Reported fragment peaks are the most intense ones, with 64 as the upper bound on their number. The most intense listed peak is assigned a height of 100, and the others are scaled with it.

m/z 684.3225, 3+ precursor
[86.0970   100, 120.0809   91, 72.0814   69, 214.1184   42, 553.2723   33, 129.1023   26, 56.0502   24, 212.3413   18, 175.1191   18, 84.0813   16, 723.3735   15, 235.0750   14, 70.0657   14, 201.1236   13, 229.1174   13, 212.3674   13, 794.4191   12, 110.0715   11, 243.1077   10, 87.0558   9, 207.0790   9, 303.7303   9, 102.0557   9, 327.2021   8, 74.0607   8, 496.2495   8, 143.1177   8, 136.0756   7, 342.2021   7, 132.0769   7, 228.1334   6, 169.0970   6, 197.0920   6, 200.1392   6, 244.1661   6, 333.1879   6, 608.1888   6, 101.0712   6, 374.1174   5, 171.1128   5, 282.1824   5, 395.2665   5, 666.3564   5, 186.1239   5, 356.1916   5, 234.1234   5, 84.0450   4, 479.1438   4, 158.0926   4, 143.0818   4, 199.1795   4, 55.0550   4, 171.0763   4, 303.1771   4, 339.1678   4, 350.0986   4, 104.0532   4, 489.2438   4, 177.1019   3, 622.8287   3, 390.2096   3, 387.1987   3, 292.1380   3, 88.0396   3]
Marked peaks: 175.1191: y1, 333.1879: y3, 496.2495: y4, 553.2723: y5, 666.3564: y6, 723.3735: y7, 794.4191: y8, 235.0750: b2, 350.0986: b3, 479.1438: b4, 608.1888: b5, 158.0926: y1-NH3, 171.0763: b2-CH4SO, 207.0790: a2, 143.1177: internal GL-CO, 171.1128: internal GL, 228.1334: internal GLG, 374.1174: internal DEE, 84.0450: immonium E-H2O, 84.0813: immonium K-NH3, 86.0970: immonium L/I, 87.0558: immonium N, 88.0396: immonium D, 102.0557: immonium E, 104.0532: immonium M, 120.0809: immonium F, 136.0756: immonium Y
Candidate peptides:
1. M(ox)SDEEIKNFFAGLGYSAR [99%]
Elemental formula: C90H135N23O30S
Theoretical neutral mass: 2049.9466 Da
Error: -0.4 ppm
Intensity explained: 52%
Bonds covered: 11 of 17
Measured neutral mass: 2049.946 Da
Order taken from the database: M1-S2, I6-F10, S16-A17

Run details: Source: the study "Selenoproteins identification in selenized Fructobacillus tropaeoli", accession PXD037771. Organism(s): Fructobacillus tropaeoli. Conditions of this sample: strain: CRL 2034; material: cell-free extract; medium: MRSf; time: 24 h growth; extract: size-exclusion chromatography selenium peak fraction, trypsin digest. enzyme=trypsin. Tandem mass spectra were obtained on Q Exactive HF by means of HCD fragmentation.